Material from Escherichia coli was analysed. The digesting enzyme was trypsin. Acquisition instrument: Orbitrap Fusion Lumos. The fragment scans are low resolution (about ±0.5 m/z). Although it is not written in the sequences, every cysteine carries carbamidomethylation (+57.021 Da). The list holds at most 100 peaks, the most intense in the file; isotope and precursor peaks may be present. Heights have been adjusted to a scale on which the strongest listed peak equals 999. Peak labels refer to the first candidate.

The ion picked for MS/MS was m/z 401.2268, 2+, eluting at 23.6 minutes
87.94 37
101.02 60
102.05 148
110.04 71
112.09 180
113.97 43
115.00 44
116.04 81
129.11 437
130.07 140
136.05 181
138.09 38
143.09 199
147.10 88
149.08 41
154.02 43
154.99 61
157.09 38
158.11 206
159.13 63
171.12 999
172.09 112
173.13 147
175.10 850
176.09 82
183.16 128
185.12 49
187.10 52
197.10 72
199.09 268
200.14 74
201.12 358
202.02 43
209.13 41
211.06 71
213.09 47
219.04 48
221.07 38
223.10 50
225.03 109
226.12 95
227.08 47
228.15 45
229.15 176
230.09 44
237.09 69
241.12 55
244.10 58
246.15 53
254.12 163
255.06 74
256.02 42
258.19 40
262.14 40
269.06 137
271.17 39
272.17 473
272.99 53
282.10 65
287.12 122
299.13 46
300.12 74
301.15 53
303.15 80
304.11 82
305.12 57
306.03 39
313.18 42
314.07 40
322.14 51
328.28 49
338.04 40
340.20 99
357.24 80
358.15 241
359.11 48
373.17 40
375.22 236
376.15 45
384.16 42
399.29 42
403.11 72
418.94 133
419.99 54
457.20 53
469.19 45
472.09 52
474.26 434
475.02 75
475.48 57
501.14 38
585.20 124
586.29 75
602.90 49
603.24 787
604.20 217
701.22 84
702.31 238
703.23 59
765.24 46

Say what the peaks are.
mz,ion
157.09,y1-H2O
158.11,y1-NH3
171.12,a2
175.10,y1
199.09,b2
287.12,y2-NH3
300.12,a3
304.11,y2
358.15,y3-NH3
359.11,y3-NH3 isotope
375.22,y3
376.15,y3 isotope
457.20,y4-NH3
474.26,y4
603.24,y5
604.20,y5 isotope
702.31,y6
703.23,y6 isotope

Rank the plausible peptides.
VVEVAER, very high, 99%

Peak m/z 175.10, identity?
What appears at m/z 175.10 is y1, namely the last residue (R), charge 1+.